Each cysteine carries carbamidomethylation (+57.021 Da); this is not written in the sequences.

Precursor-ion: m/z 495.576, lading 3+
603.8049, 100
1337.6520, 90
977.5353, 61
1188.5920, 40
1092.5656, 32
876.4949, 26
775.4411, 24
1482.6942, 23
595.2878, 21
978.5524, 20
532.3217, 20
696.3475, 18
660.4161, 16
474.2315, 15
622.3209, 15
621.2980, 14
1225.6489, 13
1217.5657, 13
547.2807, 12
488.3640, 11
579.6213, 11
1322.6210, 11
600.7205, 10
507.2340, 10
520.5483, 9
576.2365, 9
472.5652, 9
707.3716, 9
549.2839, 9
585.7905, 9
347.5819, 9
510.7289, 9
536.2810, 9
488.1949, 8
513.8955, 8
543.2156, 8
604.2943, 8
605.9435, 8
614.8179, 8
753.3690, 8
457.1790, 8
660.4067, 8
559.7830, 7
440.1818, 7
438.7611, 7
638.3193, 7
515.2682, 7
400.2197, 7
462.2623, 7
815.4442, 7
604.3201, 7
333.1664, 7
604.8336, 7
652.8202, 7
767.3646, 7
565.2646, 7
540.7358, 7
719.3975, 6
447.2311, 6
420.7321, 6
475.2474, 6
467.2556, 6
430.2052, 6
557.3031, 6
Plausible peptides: {"FMNDTTDKTQKR": "high"}
Mods: none; Chemical formula: C61H101N19O22S; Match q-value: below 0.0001; Order taken from the database: T9-R12
Explained peaks:
532.3217 y4
595.2878 y10-NH3^2
603.8049 y10^2
660.4161 y5
775.4411 y6
876.4949 y7
977.5353 y8
1092.5656 y9
1188.5920 y10-H2O
1337.6520 y11

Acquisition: Sample species: Chryseobacterium nematophagum. Conditions of this sample: material: culture supernatant (secreted proteins); time: overnight culture; extract: TCA precipitation. Protease: trypsin. Spectra from timsTOF HT.